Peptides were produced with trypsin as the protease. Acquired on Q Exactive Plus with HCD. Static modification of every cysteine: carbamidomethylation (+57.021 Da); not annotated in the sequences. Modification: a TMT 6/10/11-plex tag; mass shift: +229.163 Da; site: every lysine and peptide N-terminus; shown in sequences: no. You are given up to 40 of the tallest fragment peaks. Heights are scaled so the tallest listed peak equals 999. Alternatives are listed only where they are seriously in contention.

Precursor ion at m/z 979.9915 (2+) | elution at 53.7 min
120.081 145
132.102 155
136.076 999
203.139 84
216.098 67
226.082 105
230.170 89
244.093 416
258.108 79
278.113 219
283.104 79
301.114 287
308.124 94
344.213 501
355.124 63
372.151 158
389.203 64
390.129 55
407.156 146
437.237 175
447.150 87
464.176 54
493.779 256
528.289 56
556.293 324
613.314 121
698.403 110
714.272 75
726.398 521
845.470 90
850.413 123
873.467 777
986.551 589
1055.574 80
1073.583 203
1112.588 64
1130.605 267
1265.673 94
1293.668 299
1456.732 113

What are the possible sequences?
NPDGLFISGYYNEGAL
How sure: very high

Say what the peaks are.
F immonium (120.081), y1 (132.102), Y immonium (136.076), y2 (203.139), int NE-CO (216.098), int NE-H2O (226.082), cleaved tag (230.170), int NE (244.093), int EGA (258.108), int YN (278.113), int NEG-H2O (283.104), int NEG (301.114), int SGY (308.124), b1 (344.213), int NEGA (372.151), y4 (389.203), int YNE (407.156), int YNEG (464.176), b3 (556.293), b4 (613.314), a5 (698.403), b5 (726.398), a6 (845.470), b6 (873.467), b7 (986.551), b8-H2O (1055.574), b8 (1073.583), b9-H2O (1112.588), b9 (1130.605), a10 (1265.673), b10 (1293.668), b11 (1456.732)

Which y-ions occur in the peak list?
y1, y2 and y4.

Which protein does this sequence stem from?
Branched-chain amino acid ABC transporter substrate-binding protein (E8L03_05720, A0ABX6NFS6), residues 223 to 238 (shared; other genes: 1).